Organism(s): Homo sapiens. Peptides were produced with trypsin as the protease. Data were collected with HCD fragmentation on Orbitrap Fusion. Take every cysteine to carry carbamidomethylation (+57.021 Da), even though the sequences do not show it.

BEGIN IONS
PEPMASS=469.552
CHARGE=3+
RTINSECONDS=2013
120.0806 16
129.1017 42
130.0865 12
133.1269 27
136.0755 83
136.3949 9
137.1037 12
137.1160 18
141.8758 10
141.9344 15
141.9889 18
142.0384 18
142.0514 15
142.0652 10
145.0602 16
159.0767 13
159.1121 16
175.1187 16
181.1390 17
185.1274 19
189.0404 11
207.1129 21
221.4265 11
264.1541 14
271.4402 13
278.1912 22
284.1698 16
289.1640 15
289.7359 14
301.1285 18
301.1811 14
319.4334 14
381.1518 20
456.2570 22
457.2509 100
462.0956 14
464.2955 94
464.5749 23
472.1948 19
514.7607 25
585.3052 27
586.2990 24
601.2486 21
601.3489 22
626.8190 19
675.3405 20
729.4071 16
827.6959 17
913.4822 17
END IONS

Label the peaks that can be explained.
y1: 181.1390
y4: 464.2955
y5: 601.3489
y5++: 301.1811
y7: 729.4071
y9: 913.4822
y9++: 457.2509
y10++: 514.7607
b2: 145.0602
y3-H2O++: 175.1187

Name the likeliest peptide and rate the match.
{"SGSM(ox)DPSGAHPSVR(+6)": "near certain"}